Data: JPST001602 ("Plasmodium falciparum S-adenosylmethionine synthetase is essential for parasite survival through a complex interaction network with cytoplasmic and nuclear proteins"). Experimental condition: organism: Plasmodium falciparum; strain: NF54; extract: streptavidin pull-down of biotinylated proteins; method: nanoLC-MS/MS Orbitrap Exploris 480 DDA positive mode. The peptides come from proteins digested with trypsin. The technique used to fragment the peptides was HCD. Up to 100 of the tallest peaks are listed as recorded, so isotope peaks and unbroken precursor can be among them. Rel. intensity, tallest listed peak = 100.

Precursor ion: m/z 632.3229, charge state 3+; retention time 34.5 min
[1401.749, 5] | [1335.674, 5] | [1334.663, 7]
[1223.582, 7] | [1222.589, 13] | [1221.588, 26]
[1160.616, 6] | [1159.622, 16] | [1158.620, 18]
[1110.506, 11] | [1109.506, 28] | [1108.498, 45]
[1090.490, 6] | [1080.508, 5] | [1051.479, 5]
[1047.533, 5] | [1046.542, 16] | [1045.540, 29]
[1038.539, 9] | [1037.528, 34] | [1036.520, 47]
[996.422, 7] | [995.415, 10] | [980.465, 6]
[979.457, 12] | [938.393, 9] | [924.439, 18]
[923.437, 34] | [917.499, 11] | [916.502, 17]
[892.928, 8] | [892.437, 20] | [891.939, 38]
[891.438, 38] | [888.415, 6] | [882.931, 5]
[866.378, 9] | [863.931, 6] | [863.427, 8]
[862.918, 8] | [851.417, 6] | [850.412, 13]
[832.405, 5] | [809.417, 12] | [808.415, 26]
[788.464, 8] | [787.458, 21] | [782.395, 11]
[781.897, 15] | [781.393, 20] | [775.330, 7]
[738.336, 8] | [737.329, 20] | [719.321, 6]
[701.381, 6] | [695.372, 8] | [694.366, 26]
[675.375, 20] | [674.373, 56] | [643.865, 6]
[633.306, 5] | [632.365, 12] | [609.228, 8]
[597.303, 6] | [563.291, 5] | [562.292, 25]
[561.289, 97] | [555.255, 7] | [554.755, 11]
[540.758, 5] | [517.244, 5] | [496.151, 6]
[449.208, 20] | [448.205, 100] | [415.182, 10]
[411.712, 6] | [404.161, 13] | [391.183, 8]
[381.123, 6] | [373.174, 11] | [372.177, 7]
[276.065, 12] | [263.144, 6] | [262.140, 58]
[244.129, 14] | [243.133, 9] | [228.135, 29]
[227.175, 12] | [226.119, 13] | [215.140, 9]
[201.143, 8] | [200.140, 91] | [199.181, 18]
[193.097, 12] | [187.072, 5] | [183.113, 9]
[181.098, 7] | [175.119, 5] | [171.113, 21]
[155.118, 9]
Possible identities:
#1 LGYC[Carbamidomethyl]DKIEEIIIGEDK (confidence 99%)
Modifications: carbamidomethylation on C4 | Calculated monoisotopic mass: 1893.9394 Da | Precursor mass error: +3.9 ppm | Intensity explained: 71% | Backbone bonds with an ion: 14 of 15
Assigned peaks:
ion	m/z
b2	171.113
internal-GE	187.072
internal-II-CO	199.181
internal-IE-CO	215.140
internal-II	227.175
internal-IE	243.133
y2-H2O	244.129
y2	262.140
y2 M+1	263.144
internal-C[Carbamidomethyl]D	276.065
internal-IEE	372.177
y3-H2O	373.174
internal-GYC[Carbamidomethyl]	381.123
y3	391.183
internal-C[Carbamidomethyl]DK	404.161
internal-IGED	415.182
y4	448.205
y4 M+1	449.208
internal-GYC[Carbamidomethyl]D	496.151
internal-C[Carbamidomethyl]DKI	517.244
b9++	554.755
b9++ M+1	555.255
y5	561.289
y5 M+1	562.292
y5 M+2	563.291
b5	609.228
y11++	643.865
y6	674.373
y6 M+1	675.375
y12++	701.381
b6-H2O	719.321
b6	737.329
b6 M+1	738.336
y13++	781.393
y13++ M+1	781.897
y13++ M+2	782.395
y7	787.458
y7 M+1	788.464
b14-H2O++	808.415
b7-H2O	832.405
b7	850.412
b7 M+1	851.417
y14++	862.918
y14++ M+1	863.427
y14++ M+2	863.931
y15-NH3++	882.931
y15++	891.438
y15++ M+1	891.939
y15++ M+2	892.437
y8	916.502
y8 M+1	917.499
b8	979.457
b8 M+1	980.465
y9	1045.540
y9 M+1	1046.542
a9	1080.508
b9-H2O	1090.490
b9	1108.498
b9 M+1	1109.506
b9 M+2	1110.506
y10	1158.620
y10 M+1	1159.622
y10 M+2	1160.616
b10	1221.588
b10 M+1	1222.589
b10 M+2	1223.582
b11	1334.663
b11 M+1	1335.674
y12	1401.749